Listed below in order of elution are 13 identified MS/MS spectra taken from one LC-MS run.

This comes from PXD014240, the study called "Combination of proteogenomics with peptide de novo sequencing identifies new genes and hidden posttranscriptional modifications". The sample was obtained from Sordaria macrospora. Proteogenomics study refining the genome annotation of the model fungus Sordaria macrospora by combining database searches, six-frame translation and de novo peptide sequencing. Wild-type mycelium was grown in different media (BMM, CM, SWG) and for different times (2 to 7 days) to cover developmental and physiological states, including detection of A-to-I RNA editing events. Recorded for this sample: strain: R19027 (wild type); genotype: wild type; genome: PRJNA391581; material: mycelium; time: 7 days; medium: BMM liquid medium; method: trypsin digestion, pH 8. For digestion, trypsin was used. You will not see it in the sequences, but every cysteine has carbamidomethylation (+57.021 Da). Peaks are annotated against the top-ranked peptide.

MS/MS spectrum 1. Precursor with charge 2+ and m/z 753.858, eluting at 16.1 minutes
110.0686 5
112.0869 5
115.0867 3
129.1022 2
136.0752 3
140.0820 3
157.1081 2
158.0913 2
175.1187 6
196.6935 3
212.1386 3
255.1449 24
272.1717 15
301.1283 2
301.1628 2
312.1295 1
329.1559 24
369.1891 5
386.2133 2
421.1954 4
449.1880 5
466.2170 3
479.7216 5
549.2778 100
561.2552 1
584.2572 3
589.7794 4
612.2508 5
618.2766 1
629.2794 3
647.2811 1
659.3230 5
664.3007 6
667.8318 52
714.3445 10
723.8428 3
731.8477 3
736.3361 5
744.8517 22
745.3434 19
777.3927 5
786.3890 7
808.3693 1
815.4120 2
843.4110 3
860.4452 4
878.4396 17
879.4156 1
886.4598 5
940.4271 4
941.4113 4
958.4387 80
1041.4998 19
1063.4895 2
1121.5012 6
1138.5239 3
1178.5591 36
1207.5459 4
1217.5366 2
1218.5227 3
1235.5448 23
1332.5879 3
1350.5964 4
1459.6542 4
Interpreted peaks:
175.1187	y1
272.1717	y2
386.2133	y3
549.2778	y4
664.3007	y5
777.3927	y6
878.4396	y7
1041.4998	y8
1178.5591	y9
589.7794	y9(2+)
667.8318	y10(2+)
329.1559	b3
466.2170	b4
629.2794	b5
843.4110	b7
958.4387	b8
479.7216	b8(2+)
1121.5012	b9
561.2552	b9(2+)
1235.5448	b10
618.2766	b10(2+)
1332.5879	b11
157.1081	y1-H2O
158.0913	y1-NH3
255.1449	y2-NH3
369.1891	y3-NH3
647.2811	y5-NH3
659.3230	y10-NH3(2+)
312.1295	b3-NH3
449.1880	b4-NH3
612.2508	b5-NH3
940.4271	b8-H2O
941.4113	b8-NH3
1217.5366	b10-H2O
1218.5227	b10-NH3
301.1628	a3
815.4120	a7
1207.5459	a10
744.8517	precursor-H2O(2+)
745.3434	precursor-NH3(2+)
301.1283	HY internal
112.0869	imm. R-NH3
136.0752	imm. Y
Top candidate: GDRHYTIDYNPR - 99%
PTMs: none
Formula: C65H95N21O21
Protein's organism: Sordaria macrospora
Residues the ladder does not order: G1-D2

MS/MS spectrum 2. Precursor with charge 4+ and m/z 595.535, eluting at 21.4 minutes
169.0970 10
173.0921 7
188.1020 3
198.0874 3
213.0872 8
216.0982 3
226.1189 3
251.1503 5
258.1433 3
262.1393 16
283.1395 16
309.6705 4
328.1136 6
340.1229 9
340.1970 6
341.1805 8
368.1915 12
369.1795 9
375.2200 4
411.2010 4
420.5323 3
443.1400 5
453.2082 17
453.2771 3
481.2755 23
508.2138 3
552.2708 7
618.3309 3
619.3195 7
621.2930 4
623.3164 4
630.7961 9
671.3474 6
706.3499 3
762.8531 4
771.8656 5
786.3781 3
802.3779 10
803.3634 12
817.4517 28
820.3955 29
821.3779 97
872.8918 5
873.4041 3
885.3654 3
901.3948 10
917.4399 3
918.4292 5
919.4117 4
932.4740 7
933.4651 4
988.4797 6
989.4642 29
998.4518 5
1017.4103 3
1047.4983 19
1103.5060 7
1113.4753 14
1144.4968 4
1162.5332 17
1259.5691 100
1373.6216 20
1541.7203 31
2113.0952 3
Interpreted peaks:
262.1393	y2
375.2200	y3
817.4517	y7
932.4740	y8
1047.4983	y9
1162.5332	y10
1259.5691	y11
420.5323	y11(3+)
1373.6216	y12
1541.7203	y14
216.0982	b2
621.2930	y11-H2O(2+)
762.8531	y14-NH3(2+)
198.0874	b2-H2O
368.1915	b4-H2O
369.1795	b4-NH3
481.2755	b5-H2O
618.3309	b6-H2O
619.3195	b6-NH3
309.6705	b6-H2O(2+)
706.3499	b7-NH3
820.3955	b8-H2O
821.3779	b8-NH3
917.4399	b9-H2O
918.4292	b9-NH3
988.4797	b10-H2O
989.4642	b10-NH3
1103.5060	b11-NH3
188.1020	a2
169.0970	PA internal
213.0872	DP internal
251.1503	LH internal
258.1433	SAV internal
283.1395	PAN internal
328.1136	PDD internal
340.1229	HSD internal
443.1400	PDDD internal
453.2082	LHSD internal
Top candidate: QSAVLHSDPANPDDDGRTQLDK - 90%
PTMs: none
Formula: C97H155N31O39
Protein's organism: Sordaria macrospora
Residues the ladder does not order: Q1-S2, A3-D8, P9-A10, G16-Q19, D21-K22

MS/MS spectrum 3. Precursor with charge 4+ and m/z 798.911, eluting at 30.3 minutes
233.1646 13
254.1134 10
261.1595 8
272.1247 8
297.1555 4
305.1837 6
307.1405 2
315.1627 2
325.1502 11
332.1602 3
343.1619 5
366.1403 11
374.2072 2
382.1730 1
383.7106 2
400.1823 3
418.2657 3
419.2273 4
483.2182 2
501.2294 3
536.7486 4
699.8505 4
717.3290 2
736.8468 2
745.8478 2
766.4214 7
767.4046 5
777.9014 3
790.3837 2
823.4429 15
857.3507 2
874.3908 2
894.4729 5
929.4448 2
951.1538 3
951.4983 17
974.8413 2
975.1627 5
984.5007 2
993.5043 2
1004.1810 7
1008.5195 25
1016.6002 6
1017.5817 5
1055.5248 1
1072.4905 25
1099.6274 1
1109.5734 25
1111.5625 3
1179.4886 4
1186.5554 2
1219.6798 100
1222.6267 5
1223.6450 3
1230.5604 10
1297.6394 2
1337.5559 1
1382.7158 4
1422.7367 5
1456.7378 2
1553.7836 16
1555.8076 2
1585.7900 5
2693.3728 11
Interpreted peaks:
305.1837	y3
418.2657	y4
766.4214	y8
383.7106	y8(2+)
823.4429	y9
894.4729	y10
951.4983	y11
1008.5195	y12
1109.5734	y13
1456.7378	y16
1553.7836	y17
272.1247	b3
343.1619	b4
400.1823	b5
501.2294	b6
254.1134	b3-H2O
325.1502	b4-H2O
382.1730	b5-H2O
483.2182	b6-H2O
332.1602	PSF internal
419.2273	FLTG internal
Top candidate: SPSAGTGGSGSGRPAVANKPSFLTGGAGPGGHLSAK - 90%
PTMs: none
Formula: C135H218N44O46
Protein's organism: Sordaria macrospora
Residues the ladder does not order: S1-S3, G7-K19, S21-L23, P29-H32, S34-K36

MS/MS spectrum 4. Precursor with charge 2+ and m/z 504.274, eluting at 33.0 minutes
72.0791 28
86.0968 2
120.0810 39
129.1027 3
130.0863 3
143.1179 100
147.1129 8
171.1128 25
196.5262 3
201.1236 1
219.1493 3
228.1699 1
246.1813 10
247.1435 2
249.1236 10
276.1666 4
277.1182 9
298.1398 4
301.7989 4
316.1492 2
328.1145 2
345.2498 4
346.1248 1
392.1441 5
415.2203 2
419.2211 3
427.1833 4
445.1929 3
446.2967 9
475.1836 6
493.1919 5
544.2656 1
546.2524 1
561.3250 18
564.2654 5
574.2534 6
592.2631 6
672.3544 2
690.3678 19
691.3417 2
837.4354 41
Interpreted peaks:
147.1129	y1
246.1813	y2
345.2498	y3
446.2967	y4
561.3250	y5
690.3678	y6
837.4354	y7
419.2211	y7(2+)
171.1128	b2
129.1027	y1-H2O
130.0863	y1-NH3
228.1699	y2-H2O
672.3544	y6-H2O
143.1179	a2
201.1236	TV internal
219.1493	VF-CO internal
247.1435	VF internal
249.1236	FE-CO internal
277.1182	FE internal
298.1398	DTV-H2O internal
316.1492	DTV internal
328.1145	EDT-H2O internal
346.1248	EDT internal
392.1441	FED internal
415.2203	DTVV internal
445.1929	EDTV internal
493.1919	FEDT internal
72.0791	imm. V
120.0810	imm. F
Top candidate: AVFEDTVVK - 99%
PTMs: none
Formula: C46H74N10O15
Protein's organism: Sordaria macrospora
Residues the ladder does not order: A1-V2

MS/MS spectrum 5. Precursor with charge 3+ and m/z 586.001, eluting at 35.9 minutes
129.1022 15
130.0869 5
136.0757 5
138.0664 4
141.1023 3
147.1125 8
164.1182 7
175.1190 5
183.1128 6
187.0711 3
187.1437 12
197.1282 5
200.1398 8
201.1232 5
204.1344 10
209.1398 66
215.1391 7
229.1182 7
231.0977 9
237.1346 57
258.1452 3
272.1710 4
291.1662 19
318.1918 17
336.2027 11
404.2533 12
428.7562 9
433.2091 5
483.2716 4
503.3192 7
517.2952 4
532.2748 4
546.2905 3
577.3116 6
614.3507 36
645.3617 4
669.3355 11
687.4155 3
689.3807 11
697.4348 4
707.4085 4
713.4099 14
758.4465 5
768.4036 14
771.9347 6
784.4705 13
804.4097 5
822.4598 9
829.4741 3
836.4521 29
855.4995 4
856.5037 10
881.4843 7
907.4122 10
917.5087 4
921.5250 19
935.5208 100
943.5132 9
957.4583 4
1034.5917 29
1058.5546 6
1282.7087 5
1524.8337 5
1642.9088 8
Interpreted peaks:
175.1190	y1
272.1710	y2
697.4348	y6
784.4705	y7
921.5250	y8
1642.9088	y14
215.1391	b2
1282.7087	y11-NH3
1524.8337	y13-NH3
197.1282	b2-H2O
187.1437	a2
Top candidate: ITELQHLHSAQIIPR - 99%
PTMs: none
Formula: C78H130N24O22
Protein's organism: Sordaria macrospora
Residues the ladder does not order: E3-L7, A10-I13
Probably mixed in: HVVFGEVLSGK [z=2] - y1 147.1125, y2 204.1344, b2 237.1346, y3 291.1662, b3 336.2027, y4 404.2533, b4 483.2716, y5 503.3192, b6 669.3355, y7 689.3807, b7 768.4036, y8 836.4521, b8 881.4843, y9 935.5208, y10 1034.5917

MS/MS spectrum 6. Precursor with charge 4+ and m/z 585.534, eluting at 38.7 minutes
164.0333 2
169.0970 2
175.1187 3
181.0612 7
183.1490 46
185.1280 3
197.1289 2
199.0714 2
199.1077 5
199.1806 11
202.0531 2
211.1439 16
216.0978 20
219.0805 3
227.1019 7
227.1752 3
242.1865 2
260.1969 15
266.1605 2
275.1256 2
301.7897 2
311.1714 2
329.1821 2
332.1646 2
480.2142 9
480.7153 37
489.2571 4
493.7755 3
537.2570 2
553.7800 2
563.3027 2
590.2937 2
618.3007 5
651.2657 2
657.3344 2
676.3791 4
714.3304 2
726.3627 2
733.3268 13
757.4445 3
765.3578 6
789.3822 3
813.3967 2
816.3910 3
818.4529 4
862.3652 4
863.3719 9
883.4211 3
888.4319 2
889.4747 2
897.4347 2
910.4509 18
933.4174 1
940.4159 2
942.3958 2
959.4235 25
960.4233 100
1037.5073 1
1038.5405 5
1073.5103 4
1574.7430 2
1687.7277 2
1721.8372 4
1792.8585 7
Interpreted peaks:
260.1969	y2
563.3027	y5
726.3627	y6
813.3967	y7
910.4509	y8
1038.5405	y9
1574.7430	y13
1721.8372	y14
1792.8585	y15
216.0978	b2
329.1821	b3
765.3578	b7
242.1865	y2-H2O
888.4319	y15-NH3(2+)
199.0714	b2-NH3
311.1714	b3-H2O
332.1646	LAM(+15.99) internal
651.2657	PSYTSD internal
Top candidate: SQLAM(+15.99)AFFDHHKPSYTSDLK - 99%
PTMs: oxidation on M5
Formula: C105H155N27O32S
Protein's organism: Sordaria macrospora
Residues the ladder does not order: S1-Q2, A4-M5, F8-H11, T16-D18, L19-K20

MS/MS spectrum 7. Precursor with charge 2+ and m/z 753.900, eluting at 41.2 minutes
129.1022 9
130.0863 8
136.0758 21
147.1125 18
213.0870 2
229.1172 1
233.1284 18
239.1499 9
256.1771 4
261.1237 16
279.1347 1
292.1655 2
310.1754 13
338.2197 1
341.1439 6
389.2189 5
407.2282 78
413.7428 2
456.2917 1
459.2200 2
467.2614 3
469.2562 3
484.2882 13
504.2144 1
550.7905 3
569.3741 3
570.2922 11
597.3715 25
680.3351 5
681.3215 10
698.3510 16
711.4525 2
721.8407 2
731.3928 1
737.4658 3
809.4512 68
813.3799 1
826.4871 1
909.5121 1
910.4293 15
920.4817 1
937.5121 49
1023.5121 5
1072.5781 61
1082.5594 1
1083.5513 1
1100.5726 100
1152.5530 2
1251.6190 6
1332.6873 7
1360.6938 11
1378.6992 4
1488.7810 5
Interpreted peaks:
147.1125	y1
310.1754	y2
407.2282	y3
570.2922	y4
698.3510	y5
813.3799	y6
910.4293	y7
1023.5121	y8
1152.5530	y9
1251.6190	y10
256.1771	b2
484.2882	b4
597.3715	b5
809.4512	b7
937.5121	b8
469.2562	b8(2+)
1100.5726	b9
550.7905	b9(2+)
1360.6938	b11
129.1022	y1-H2O
130.0863	y1-NH3
292.1655	y2-H2O
389.2189	y3-H2O
681.3215	y5-NH3
239.1499	b2-NH3
338.2197	b3-NH3
467.2614	b4-NH3
920.4817	b8-NH3
1082.5594	b9-H2O
1083.5513	b9-NH3
456.2917	a4
569.3741	a5
909.5121	a8
1072.5781	a9
1332.6873	a11
213.0870	PD internal
229.1172	VE internal
233.1284	YP-CO internal
261.1237	YP internal
341.1439	PDQ internal
136.0758	imm. Y
Top candidate: VRVELPDQYPYK - 99%
PTMs: none
Formula: C70H107N17O20
Protein's organism: Sordaria macrospora
Residues the ladder does not order: V1-R2

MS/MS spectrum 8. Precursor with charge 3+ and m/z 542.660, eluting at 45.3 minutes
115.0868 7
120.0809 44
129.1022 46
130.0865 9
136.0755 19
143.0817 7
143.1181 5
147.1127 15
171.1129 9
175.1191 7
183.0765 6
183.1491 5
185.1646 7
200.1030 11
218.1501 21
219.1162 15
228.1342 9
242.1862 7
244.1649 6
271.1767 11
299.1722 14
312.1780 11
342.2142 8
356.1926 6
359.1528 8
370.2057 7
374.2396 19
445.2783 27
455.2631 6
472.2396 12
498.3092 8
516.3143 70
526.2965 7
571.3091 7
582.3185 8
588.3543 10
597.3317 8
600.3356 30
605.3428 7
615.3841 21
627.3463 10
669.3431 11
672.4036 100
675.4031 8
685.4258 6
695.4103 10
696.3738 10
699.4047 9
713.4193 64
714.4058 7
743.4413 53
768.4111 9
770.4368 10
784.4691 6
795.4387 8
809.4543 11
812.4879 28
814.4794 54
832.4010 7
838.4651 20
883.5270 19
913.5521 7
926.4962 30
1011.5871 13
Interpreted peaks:
147.1127	y1
218.1501	y2
374.2396	y4
445.2783	y5
516.3143	y6
615.3841	y7
672.4036	y8
743.4413	y9
814.4794	y10
913.5521	y11
242.1862	b2
600.3356	b6
713.4193	b7
812.4879	b8
883.5270	b9
1011.5871	b11
129.1022	y1-H2O
130.0865	y1-NH3
605.3428	y14-NH3(2+)
695.4103	b7-H2O
685.4258	a7
115.0868	AA-CO internal
143.0817	AA internal
143.1181	VA-CO internal
171.1129	VA internal
200.1030	AAG internal
228.1342	AGV internal
299.1722	VAAG internal
Top candidate: LKTGAEIVAAGVAAGVAK - 99%
PTMs: none
Formula: C72H128N20O22
Protein's organism: Sordaria macrospora
Residues the ladder does not order: L1-K2, T3-E6, G15-V16

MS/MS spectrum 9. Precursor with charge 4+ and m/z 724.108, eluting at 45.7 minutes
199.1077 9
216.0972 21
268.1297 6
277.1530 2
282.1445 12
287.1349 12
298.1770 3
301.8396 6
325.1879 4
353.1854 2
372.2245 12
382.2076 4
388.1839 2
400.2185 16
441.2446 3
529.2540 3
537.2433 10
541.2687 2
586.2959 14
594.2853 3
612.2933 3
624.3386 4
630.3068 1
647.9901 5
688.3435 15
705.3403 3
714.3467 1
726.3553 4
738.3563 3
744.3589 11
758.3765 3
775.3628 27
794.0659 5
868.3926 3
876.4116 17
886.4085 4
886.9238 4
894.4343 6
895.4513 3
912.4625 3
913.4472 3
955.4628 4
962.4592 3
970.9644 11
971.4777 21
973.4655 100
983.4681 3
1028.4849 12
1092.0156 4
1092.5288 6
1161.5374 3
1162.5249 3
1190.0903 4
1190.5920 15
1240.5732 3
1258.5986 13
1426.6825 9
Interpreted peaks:
441.2446	y3
758.3765	y13(2+)
886.9238	y15(2+)
970.9644	y17(2+)
1092.0156	y19(2+)
1190.0903	y21(2+)
216.0972	b2
612.2933	b6
277.1530	y2-NH3
1426.6825	y12-H2O
714.3467	y12-NH3(2+)
913.4472	y16-H2O(2+)
962.4592	y17-NH3(2+)
594.2853	b6-H2O
Top candidate: SQPTTPVQNPAEQAEGFKNEGNKFFK - 90%
PTMs: none
Formula: C128H193N35O42
Protein's organism: Sordaria macrospora
Residues the ladder does not order: S1-Q2, P3-T5, Q8-N9, P10-A11, E12-Q13, A14-K23, F24-K26

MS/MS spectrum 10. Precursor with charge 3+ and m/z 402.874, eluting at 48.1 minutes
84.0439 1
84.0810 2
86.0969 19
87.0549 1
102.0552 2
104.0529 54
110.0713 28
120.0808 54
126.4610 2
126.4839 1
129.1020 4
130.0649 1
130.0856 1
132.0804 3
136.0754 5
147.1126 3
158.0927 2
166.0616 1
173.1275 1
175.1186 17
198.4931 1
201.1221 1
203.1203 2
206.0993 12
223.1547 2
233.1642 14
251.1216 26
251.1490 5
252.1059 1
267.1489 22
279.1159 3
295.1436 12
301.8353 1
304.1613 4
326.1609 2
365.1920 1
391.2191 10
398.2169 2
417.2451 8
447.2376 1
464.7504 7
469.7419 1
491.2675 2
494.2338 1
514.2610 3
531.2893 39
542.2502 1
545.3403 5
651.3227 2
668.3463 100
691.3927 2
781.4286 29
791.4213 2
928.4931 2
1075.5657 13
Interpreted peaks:
175.1186	y1
304.1613	y2
417.2451	y3
531.2893	y4
668.3463	y5
781.4286	y6
391.2191	y6(2+)
928.4931	y7
464.7504	y7(2+)
1075.5657	y8
279.1159	b2
158.0927	y1-NH3
514.2610	y4-NH3
651.3227	y5-NH3
326.1609	y5-NH3(2+)
251.1216	a2
223.1547	LH-CO internal
251.1490	LH internal
267.1489	FF-CO internal
295.1436	FF internal
365.1920	LHN internal
398.2169	FLH internal
494.2338	HNLE internal
84.0439	imm. E-H2O
86.0969	imm. L/I
87.0549	imm. N
102.0552	imm. E
104.0529	imm. M
110.0713	imm. H
120.0808	imm. F
Top candidate: MFFLHNLER - 99%
PTMs: none
Formula: C56H83N15O13S
Protein's organism: Sordaria macrospora
Residues the ladder does not order: none

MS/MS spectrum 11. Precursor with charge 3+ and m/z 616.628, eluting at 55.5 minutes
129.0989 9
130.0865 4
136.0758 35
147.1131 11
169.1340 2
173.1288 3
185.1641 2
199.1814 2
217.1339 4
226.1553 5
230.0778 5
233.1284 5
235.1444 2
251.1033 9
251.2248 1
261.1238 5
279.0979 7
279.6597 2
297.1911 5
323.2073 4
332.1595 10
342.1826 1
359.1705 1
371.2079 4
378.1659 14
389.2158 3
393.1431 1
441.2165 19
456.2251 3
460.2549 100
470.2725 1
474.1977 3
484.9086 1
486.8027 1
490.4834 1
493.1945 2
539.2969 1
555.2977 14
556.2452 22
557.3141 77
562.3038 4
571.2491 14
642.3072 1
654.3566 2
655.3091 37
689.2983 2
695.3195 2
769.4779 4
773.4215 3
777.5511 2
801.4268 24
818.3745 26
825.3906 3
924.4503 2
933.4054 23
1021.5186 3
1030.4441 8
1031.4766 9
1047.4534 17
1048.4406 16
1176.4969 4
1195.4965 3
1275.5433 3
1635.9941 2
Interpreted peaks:
147.1131	y1
441.2165	y3
556.2452	y4
655.3091	y5
818.3745	y6
933.4054	y7
1047.4534	y8
226.1553	b2
389.2158	b3
460.2549	b4
557.3141	b5
654.3566	b6
801.4268	b7
130.0865	y1-NH3
261.1238	y2-NH3
1176.4969	y9-H2O
371.2079	b3-H2O
539.2969	b5-H2O
695.3195	b12-H2O(2+)
230.0778	ND internal
251.1033	DY-CO internal
279.0979	DY internal
332.1595	PYA internal
342.1826	PPF internal
359.1705	PFN internal
378.1659	DYV internal
393.1431	NDY internal
456.2251	PPFN internal
474.1977	PFND internal
493.1945	DYVD internal
571.2491	PPFND internal
136.0758	imm. Y
Top candidate: KPYAPPFNDYVDYMK - 99%
PTMs: none
Formula: C88H122N18O24S
Protein's organism: Sordaria macrospora
Residues the ladder does not order: K1-P2, Y13-M14

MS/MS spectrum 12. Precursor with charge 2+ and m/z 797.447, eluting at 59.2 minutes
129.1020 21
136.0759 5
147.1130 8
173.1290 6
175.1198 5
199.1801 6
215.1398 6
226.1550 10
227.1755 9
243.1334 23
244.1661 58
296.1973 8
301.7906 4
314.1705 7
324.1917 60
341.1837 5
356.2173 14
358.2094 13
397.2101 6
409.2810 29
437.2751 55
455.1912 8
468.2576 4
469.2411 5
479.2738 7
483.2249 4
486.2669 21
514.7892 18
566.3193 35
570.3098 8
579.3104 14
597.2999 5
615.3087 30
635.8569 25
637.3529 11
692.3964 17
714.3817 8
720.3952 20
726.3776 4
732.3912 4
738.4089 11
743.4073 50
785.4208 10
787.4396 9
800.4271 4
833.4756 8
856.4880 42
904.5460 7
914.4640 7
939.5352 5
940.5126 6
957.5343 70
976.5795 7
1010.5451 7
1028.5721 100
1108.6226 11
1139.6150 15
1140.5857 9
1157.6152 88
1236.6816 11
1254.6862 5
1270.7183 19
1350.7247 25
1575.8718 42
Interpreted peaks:
147.1130	y1
244.1661	y2
358.2094	y3
486.2669	y4
615.3087	y5
743.4073	y6
856.4880	y7
957.5343	y8
479.2738	y8(2+)
1028.5721	y9
514.7892	y9(2+)
1157.6152	y10
579.3104	y10(2+)
635.8569	y11(2+)
692.3964	y12(2+)
324.1917	b3
437.2751	b4
566.3193	b5
637.3529	b6
738.4089	b7
1108.6226	b10
1236.6816	b11
1350.7247	b12
129.1020	y1-H2O
226.1550	y2-H2O
341.1837	y3-NH3
468.2576	y4-H2O
469.2411	y4-NH3
597.2999	y5-H2O
726.3776	y6-NH3
939.5352	y8-H2O
940.5126	y8-NH3
1139.6150	y10-H2O
1140.5857	y10-NH3
570.3098	y10-H2O(2+)
720.3952	b7-H2O
833.4756	b8-H2O
296.1973	a3
409.2810	a4
199.1801	LL-CO internal
215.1398	TL internal
227.1755	LL internal
243.1334	LE internal
314.1705	LEA internal
356.2173	LLE internal
Top candidate: (-17.03)-QVLLEATLKEQNPK - 99%
PTMs: cyclisation to pyroglutamate on the N-terminus
Formula: C71H120N18O23
Protein's organism: Sordaria macrospora
Residues the ladder does not order: Q1-V2

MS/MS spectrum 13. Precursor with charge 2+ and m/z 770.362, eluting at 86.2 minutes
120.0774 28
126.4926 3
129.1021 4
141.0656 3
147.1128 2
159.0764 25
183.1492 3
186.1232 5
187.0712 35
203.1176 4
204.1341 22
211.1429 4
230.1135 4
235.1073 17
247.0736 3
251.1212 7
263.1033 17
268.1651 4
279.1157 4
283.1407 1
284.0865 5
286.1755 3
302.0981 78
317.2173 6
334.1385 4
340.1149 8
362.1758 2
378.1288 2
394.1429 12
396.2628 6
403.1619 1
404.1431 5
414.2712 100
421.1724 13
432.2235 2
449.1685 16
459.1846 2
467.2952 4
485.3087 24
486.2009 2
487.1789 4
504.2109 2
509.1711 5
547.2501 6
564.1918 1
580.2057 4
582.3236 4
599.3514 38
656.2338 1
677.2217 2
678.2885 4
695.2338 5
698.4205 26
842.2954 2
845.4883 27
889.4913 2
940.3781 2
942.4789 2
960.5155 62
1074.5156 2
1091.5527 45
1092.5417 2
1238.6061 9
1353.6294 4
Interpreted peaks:
147.1128	y1
204.1341	y2
317.2173	y3
414.2712	y4
485.3087	y5
599.3514	y6
698.4205	y7
845.4883	y8
960.5155	y9
1091.5527	y10
187.0712	b2
302.0981	b3
449.1685	b4
580.2057	b5
695.2338	b6
842.2954	b7
129.1021	y1-H2O
186.1232	y2-H2O
396.2628	y4-H2O
582.3236	y6-NH3
284.0865	b3-H2O
677.2217	b6-H2O
159.0764	a2
421.1724	a4
183.1492	PL-CO internal
211.1429	PL internal
235.1073	DF-CO internal
247.0736	MD internal
251.1212	FM-CO internal
263.1033	DF internal
268.1651	PLG internal
279.1157	FM internal
283.1407	NAP internal
334.1385	ADF internal
394.1429	DFM internal
432.2235	FVNA internal
509.1711	DFMD internal
Top candidate: DADFMDFVNAPLGK - 99%
PTMs: none
Formula: C69H102N16O22S
Protein's organism: Sordaria macrospora
Residues the ladder does not order: D1-A2